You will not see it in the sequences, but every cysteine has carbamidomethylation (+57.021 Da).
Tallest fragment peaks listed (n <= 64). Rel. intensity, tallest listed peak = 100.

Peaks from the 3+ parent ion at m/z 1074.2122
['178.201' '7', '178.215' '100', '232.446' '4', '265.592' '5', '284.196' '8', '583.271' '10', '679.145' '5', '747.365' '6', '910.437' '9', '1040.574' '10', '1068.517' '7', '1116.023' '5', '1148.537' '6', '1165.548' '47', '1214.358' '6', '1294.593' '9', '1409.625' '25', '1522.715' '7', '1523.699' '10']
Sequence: VALALCLGK[GG]PADVYLIDEPSAYLDSEQR 90%
PTMs: a diglycine remnant of ubiquitin on K9
Molecular formula: C142H226N36O47S
Intensity explained: 51%
Cleavages seen: 8 of 27
Protein: ATP-binding cassette sub-family E member 1 (ABCE1, P61221)
Organism: Homo sapiens
Peaks accounted for:
['178.201' '7' [unassigned], '178.215' '100' [unassigned], '232.446' '4' [unassigned], '265.592' '5' [unassigned], '284.196' '8' [b3], '583.271' '10' [y10++], '679.145' '5' [unassigned], '747.365' '6' [y6], '910.437' '9' [y7], '1040.574' '10' [b9], '1068.517' '7' [p-NH3+++], '1116.023' '5' [unassigned], '1148.537' '6' [y10-NH3], '1165.548' '47' [y10], '1214.358' '6' [unassigned], '1294.593' '9' [y11], '1409.625' '25' [y12], '1522.715' '7' [y13], '1523.699' '10' [unassigned]]

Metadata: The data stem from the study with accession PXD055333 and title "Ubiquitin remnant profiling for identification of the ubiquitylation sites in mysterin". organism=Homo sapiens. Conditions of this sample: strain: HEK293T; material: cells; genotype: mysterin RING finger and RZ finger mutant (H4014N/H4509A) overexpression; extract: K-ε-GG ubiquitin remnant peptide enrichment. The peptides result from digestion with trypsin. Fragmentation was carried out by HCD, with Orbitrap Fusion Lumos as the instrument.